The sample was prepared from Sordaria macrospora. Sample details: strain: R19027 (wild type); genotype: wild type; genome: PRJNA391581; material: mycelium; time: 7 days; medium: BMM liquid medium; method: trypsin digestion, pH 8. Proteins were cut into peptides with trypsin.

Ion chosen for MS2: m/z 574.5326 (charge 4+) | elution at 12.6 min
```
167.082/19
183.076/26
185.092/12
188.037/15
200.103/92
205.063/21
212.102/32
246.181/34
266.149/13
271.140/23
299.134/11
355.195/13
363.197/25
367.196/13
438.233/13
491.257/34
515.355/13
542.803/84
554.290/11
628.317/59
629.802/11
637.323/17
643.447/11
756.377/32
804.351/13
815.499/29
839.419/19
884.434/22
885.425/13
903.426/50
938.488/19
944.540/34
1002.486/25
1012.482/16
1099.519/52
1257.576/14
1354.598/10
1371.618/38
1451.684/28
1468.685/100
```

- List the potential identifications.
  AQAPSVTATPNSASQQQHQTSR
Conf.: 0.99

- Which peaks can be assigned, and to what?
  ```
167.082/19 internal PS-H2O
183.076/26 b2-NH3
185.092/12 internal PS
188.037/15 ?
200.103/92 b2
205.063/21 ?
212.102/32 internal PN
246.181/34 ?
266.149/13 ?
271.140/23 b3
299.134/11 internal PNS
355.195/13 internal APSV
363.197/25 y3
367.196/13 ?
438.233/13 ?
491.257/34 y4
515.355/13 ?
542.803/84 ?
554.290/11 b6
628.317/59 y5
629.802/11 ?
637.323/17 b7-H2O
643.447/11 ?
756.377/32 y6
804.351/13 ?
815.499/29 ?
839.419/19 ?
884.434/22 y7
885.425/13 ?
903.426/50 ?
938.488/19 ?
944.540/34 ?
1002.486/25 ?
1012.482/16 y8
1099.519/52 y9
1257.576/14 y11
1354.598/10 y12-NH3
1371.618/38 y12
1451.684/28 y13-NH3
1468.685/100 y13
```
Likely co-fragmented peptide: GM[Oxidation]EGDKGLVVK, 2+, precursor 574.80. Ions: 205.063 -> b2, 246.181 -> y2, 515.355 -> y5, 643.447 -> y6, 804.351 -> b8, 815.499 -> y8, 903.426 -> b9, 944.540 -> y9, 1002.486 -> b10